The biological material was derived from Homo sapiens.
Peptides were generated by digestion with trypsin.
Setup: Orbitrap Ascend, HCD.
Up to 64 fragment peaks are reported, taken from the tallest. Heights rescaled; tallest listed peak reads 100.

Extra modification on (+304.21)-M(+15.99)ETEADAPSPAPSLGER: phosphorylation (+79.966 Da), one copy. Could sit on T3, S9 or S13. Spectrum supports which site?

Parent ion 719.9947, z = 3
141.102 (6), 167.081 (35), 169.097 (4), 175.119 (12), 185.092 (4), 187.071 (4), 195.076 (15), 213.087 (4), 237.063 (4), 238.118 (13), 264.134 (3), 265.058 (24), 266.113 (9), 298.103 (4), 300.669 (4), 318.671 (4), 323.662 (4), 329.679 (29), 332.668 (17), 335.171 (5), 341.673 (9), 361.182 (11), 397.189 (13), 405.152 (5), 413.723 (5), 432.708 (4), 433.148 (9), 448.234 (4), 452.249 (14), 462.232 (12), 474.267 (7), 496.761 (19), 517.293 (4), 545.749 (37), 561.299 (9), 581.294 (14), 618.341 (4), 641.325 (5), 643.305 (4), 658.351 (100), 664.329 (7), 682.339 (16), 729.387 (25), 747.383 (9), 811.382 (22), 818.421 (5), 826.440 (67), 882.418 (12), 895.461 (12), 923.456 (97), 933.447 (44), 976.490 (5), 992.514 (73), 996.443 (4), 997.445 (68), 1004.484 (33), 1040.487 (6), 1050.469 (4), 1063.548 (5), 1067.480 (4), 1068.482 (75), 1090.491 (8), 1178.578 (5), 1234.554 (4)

Fits S9, not S13: y6++ at 329.679, y6+ at 658.351 and y8+ at 826.440. Agreement with y10++ at 545.749, b6+ at 997.445 and b7+ at 1068.482 is found for S9 but not for T3. Position of the modification: S9. Written out: (+304.21)-M(+15.99)ETEADAPS(+79.97)PAPSLGER.

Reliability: 99%
Identified fragments: 141.10 int. AP-CO | 167.08 int. PS-H2O | 169.10 int. AP | 175.12 y1+ | 185.09 int. PS | 187.07 int. AD | 237.06 int. PS(+79.97)-CO | 265.06 int. PS(+79.97) | 329.68 y6++ | 361.18 y3+ | 413.72 y8++ | 433.15 int. APS(+79.97)P | 448.23 y9-H3PO4++ | 452.25 b1+ | 474.27 y4+ | 496.76 y10-H3PO4++ | 517.29 b2-CH4SO+ | 545.75 y10++ | 561.30 y5+ | 581.29 b2+ | 618.34 b3-CH4SO+ | 641.33 y6-NH3+ | 658.35 y6+ | 664.33 b3-H2O+ | 682.34 b3+ | 729.39 y7+ | 747.38 b4-CH4SO+ | 811.38 b4+ | 818.42 b5-CH4SO+ | 826.44 y8+ | 882.42 b5+ | 895.46 y9-H3PO4+ | 933.45 b6-CH4SO+ | 992.51 y10-H3PO4+ | 997.45 b6+ | 1004.48 b7-CH4SO+ | 1040.49 a7+ | 1050.47 b7-H2O+ | 1063.55 y11-H3PO4+ | 1068.48 b7+ | 1090.49 y10+ | 1178.58 y12-H3PO4+ | 1234.55 b9-H3PO4+